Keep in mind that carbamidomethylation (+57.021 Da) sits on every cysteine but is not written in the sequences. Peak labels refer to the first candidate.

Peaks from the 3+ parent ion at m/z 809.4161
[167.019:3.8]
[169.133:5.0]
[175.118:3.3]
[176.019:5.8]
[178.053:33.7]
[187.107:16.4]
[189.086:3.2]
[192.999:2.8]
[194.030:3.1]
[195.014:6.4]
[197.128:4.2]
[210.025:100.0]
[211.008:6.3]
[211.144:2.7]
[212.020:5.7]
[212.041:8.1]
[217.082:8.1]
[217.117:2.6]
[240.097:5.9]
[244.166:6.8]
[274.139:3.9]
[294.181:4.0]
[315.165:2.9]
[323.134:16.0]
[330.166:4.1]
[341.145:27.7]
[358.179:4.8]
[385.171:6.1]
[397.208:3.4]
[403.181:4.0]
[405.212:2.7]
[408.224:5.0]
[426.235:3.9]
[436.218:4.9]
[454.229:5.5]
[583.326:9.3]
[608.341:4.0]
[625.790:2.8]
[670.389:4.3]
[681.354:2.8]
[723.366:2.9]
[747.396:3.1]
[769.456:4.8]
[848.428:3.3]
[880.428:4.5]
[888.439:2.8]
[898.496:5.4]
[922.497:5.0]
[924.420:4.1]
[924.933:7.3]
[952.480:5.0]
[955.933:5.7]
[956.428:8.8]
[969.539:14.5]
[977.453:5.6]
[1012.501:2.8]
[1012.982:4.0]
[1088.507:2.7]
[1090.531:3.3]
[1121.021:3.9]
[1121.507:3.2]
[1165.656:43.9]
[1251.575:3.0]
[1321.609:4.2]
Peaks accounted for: 175.118 y1; 747.396 y6; 977.453 y8; 1090.531 y9; 625.790 y10^2; 1321.609 y11; 888.439 y15^2; 952.480 y16^2; 187.107 b2; 315.165 b3; 1012.501 y17-NH3^2
Proposed peptides: {"SVQAHKDLILACLDDKDESIR": "90%"}
Modified residues: only the fixed ones
Molecular formula: C102H172N30O36S
Bonds covered: 10 of 20
Observed mass: 2425.226 Da

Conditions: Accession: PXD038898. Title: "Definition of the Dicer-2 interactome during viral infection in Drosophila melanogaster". Sample from Drosophila melanogaster. Sample conditions: material: whole adult flies; extract: anti-GFP immunoprecipitate. Proteins were subjected to digestion with trypsin. Instrument | Q Exactive.